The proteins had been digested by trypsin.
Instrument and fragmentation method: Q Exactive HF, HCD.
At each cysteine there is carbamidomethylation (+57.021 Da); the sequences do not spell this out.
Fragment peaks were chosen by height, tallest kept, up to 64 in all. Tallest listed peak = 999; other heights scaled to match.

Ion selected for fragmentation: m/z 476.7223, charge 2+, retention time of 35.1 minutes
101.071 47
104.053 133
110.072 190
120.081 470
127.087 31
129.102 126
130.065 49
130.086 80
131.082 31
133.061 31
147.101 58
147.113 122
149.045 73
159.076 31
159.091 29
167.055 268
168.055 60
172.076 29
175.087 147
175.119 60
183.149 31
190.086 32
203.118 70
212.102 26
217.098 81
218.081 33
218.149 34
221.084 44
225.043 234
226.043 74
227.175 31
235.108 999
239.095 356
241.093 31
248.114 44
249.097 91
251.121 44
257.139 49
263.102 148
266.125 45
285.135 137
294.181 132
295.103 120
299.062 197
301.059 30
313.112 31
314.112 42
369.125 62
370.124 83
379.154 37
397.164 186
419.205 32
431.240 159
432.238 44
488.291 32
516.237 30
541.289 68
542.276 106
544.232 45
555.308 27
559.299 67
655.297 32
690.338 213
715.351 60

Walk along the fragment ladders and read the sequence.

Taking the precursor at m/z 476.7223 with its charge of 2+, we get a neutral mass of 951.430 Da.

The y ladder begins at 19.018 (water plus a proton) and is read from the C-terminus:
y1 147.113: +128.095 = K
y2 294.181: +147.068 = F
y3 431.240: +137.059 = H
y4 559.299: +128.059 = Q
y5 690.338: +131.039 = M
From the last y ion to the intact peptide (MH+): 262.10 = tentatively D + F, or M + M, order unknown

Together the steps give (262.10 Da)MQHFK, with each open stretch written as its mass.

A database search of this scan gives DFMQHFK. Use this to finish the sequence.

262.10 = DF (calculated 262.095)
The peptide's calculated mass is 951.427 Da.

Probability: 99%
Annotated peaks: 235.108 a2, 120.081 immonium F, 690.338 y5, 110.072 immonium H, 397.164 MQH internal, 431.240 y3, 263.102 b2, 285.135 HF internal, 104.053 immonium M, 294.181 y2, 129.102 y1-H2O, 147.113 y1, 542.276 y4-NH3, 130.086 y1-NH3, 541.289 y4-H2O, 559.299 y4, 257.139 HF-CO internal, 101.071 immonium Q, 544.232 FMQH internal, 266.125 QH internal, 419.205 y6++